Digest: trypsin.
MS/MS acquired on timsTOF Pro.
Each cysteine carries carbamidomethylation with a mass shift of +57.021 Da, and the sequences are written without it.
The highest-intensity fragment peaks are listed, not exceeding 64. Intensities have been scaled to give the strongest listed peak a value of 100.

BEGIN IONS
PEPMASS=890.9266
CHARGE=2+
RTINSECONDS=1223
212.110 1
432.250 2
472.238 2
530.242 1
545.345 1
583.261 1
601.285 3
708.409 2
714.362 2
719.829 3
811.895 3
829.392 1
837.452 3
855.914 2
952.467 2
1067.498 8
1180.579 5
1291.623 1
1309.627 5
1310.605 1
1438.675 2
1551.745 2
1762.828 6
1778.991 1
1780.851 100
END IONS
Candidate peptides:
* ASALEELDDEYLKER, 99%
Formula: C76H121N19O30; Precursor error: -7.9 ppm; Bonds covered: 11 of 14; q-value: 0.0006
Matched peaks:
432.250,y(3) +KER
545.345,y(4) +L
708.409,y(5) +Y
837.452,y(6) +E
952.467,y(7) +D
1067.498,y(8) +D
1180.579,y(9) +L
1309.627,y(10) +E
1438.675,y(11) +E
719.829,y(11)++
1551.745,y(12) +L
811.895,y(13)++ +A
472.238,b(5)
601.285,b(6) +E
714.362,b(7) +L
829.392,b(8) +D
1291.623,y(10)-H2O
583.261,b(6)-H2O
1780.851,p